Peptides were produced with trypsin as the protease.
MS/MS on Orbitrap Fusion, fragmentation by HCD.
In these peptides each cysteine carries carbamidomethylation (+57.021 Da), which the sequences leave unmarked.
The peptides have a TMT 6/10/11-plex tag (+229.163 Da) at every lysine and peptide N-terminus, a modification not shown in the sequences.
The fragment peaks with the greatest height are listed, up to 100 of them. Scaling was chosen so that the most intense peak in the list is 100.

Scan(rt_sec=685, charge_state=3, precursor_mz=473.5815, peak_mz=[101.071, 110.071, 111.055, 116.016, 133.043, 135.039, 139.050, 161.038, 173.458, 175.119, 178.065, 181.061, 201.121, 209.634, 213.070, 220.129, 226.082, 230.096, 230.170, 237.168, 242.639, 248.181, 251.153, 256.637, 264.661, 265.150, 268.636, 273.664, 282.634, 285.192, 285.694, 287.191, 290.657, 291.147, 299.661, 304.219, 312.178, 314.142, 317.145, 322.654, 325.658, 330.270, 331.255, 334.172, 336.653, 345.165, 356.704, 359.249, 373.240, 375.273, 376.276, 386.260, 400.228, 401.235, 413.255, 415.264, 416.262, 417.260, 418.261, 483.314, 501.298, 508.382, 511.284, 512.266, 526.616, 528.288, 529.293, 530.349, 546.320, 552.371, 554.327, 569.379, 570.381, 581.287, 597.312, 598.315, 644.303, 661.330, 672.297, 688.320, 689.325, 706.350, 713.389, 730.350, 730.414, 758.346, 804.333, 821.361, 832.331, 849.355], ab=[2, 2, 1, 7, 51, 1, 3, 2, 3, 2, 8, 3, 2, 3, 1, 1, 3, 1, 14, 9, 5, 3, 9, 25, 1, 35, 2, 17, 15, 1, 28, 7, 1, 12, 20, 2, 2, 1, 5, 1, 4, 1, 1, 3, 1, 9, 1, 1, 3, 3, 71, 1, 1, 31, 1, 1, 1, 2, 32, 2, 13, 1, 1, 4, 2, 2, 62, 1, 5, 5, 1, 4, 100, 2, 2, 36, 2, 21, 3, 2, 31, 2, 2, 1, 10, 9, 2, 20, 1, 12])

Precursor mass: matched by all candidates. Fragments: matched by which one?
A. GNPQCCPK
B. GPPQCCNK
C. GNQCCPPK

Answer: C
How many b and y ions match? 4 for A, 2 for B and 10 for C.

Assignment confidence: confident
Ions assigned: y1 at 376.276 | y2(2+) at 237.168 | y3 at 570.381 | y3(2+) at 285.694 | y4 at 730.414 | b1 at 287.191 | b2 at 401.235 | b3 at 529.293 | b4 at 689.325 | b5 at 849.355 | y1-NH3 at 359.249 | y3-H2O at 552.371 | y4-NH3 at 713.389 | b3-H2O at 511.284 | b3-NH3 at 512.266 | b4-NH3 at 672.297 | b5-NH3 at 832.331 | a2 at 373.240 | a3 at 501.298 | a4 at 661.330 | a5 at 821.361 | Q immonium at 101.071 | C(cam) immonium at 133.043 | whole tag at 230.170